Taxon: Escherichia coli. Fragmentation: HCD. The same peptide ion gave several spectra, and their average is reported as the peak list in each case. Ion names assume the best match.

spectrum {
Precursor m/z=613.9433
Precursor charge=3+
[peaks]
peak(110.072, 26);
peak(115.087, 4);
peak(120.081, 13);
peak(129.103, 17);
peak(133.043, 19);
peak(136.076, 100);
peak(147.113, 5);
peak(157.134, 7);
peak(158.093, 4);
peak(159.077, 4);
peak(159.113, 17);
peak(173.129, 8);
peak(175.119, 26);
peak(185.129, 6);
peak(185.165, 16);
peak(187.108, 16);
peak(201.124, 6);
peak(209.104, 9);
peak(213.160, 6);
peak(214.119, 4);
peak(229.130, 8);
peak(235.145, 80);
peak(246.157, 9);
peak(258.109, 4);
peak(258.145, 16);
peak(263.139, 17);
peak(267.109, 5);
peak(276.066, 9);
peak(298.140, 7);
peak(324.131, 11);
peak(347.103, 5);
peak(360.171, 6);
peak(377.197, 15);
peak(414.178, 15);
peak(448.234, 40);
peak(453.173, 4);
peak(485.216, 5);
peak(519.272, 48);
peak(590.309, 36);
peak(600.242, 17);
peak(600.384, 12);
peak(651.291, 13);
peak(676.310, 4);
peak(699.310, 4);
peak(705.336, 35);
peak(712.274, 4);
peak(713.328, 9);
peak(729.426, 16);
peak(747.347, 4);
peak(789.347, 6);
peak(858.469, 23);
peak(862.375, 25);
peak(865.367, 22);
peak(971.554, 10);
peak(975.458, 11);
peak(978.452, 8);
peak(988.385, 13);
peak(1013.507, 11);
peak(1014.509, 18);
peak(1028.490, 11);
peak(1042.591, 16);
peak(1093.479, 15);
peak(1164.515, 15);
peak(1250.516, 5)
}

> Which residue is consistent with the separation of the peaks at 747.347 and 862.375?
The distance between the peaks is 115.028, which fits the residue mass of aspartate (D), 115.027.

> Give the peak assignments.
110.07 [immonium H], 120.08 [immonium F], 133.04 [immonium C(cam)], 136.08 [immonium Y], 158.09 [y1-17], 175.12 [y1], 209.10 [HA internal], 214.12 [AAA internal], 229.13 [y2-17], 235.15 [a2], 246.16 [y2], 258.11 [DAA internal], 263.14 [b2], 267.11 [EH internal], 276.07 [C(+57.02)D internal], 324.13 [HAD internal], 347.10 [C(+57.02)DA internal], 360.17 [y3-17], 377.20 [y3], 414.18 [FEH internal], 448.23 [y4], 453.17 [EHAD internal], 485.22 [FEHA internal], 519.27 [y5], 590.31 [y6], 651.29 [y12^2+], 676.31 [b5], 705.34 [y7], 747.35 [b6], 789.35 [y14^2+], 862.38 [b7], 865.37 [y8], 975.46 [b8], 978.45 [y9], 1093.48 [y10], 1164.52 [y11], 1250.52 [b10]

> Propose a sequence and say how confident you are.
YVFEHADIC(+57.02)DAAAMAR - high, 99%

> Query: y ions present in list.
y1, y2, y3, y4, y5, y6, y7, y8, y9, y10, y11, y12 and y14.

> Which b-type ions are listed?
b2, b5, b6, b7, b8 and b10.

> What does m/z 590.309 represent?
That's y6 at m/z 590.309, in other words the last 6 residues (AAAMAR), charge 1+.